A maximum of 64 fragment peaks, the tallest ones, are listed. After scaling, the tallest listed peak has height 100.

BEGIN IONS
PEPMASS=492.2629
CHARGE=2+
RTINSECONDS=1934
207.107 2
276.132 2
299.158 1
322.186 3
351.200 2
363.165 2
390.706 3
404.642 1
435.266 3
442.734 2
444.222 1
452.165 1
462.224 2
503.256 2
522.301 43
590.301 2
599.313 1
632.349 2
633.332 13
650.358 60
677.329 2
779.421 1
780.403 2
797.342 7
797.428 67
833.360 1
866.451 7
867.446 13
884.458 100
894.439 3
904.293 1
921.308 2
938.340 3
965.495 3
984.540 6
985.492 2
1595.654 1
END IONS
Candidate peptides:
  VSFQSLFR (very strong)
Modifications: none | Mass error: -12.6 ppm | Bonds covered: 6 of 7 | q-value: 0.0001 | Protein match: mitogen-activated protein kinase (PDIGIT_LOCUS15601, A0A9W4XS95)
Fragment assignments: {"884.458": "y7", "797.428": "y6", "650.358": "y5", "522.301": "y4", "633.332": "y5-17", "866.451": "y7-18", "435.266": "y3", "322.186": "y2", "390.706": "y6-17^2", "632.349": "y5-18", "780.403": "y6-17", "442.734": "y7^2", "276.132": "int(FQ)", "363.165": "int(SFQ)", "444.222": "b4-18", "779.421": "y6-18"}

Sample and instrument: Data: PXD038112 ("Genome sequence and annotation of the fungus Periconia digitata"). Source organism: Periconia digitata. Recorded for this sample: strain: Y3 (CNCM I-4278); material: mycelium. Enzyme: trypsin. Measurements were performed with timsTOF Pro as the instrument.